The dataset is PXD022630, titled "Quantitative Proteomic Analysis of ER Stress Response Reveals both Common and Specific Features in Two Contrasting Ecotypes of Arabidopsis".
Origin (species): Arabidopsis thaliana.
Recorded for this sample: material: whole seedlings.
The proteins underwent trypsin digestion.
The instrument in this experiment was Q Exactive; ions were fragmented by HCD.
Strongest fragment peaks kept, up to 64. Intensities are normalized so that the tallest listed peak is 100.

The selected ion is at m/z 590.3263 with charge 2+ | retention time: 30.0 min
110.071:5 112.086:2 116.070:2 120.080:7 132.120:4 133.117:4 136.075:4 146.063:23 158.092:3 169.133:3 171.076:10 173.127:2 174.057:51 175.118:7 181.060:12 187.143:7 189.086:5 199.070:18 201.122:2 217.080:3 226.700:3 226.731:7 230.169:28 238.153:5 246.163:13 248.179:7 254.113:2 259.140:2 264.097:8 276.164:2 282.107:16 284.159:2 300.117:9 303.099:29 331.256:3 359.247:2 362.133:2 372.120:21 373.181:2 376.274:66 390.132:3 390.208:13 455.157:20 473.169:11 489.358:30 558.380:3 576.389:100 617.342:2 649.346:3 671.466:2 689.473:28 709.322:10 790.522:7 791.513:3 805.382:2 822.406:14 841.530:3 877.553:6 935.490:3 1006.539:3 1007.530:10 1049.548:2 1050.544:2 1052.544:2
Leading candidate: [Acetyl]-MESTISLK[TMT6plex]
Estimated probability: 99%
Modifications: acetylation on the N-terminus and a TMT 6/10/11-plex tag on K8
Calculated mass: 1178.6420 Da
Error: -3.3 ppm
Explained intensity: 67%
Backbone bonds with an ion: 7 of 7
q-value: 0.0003
Observed mass: 1178.638 Da
Order taken from the database: none
Peak labels:
y3	576.389
y1	376.274
b1	174.057
y2	489.358
b2	303.099
y4	689.473
whole tag	230.169
a1	146.063
b3-H2O	372.120
internal ES-H2O	199.070
b4-H2O	473.169
internal ST-H2O	171.076
y5	790.522
y6	877.553
internal ST	189.086
y3-H2O	558.380
internal ES	217.080
b3	390.132
y5+i	791.513
internal IS	201.122
internal IS-CO	173.127
y1-NH3	359.247
a3	362.133
y4-H2O	671.466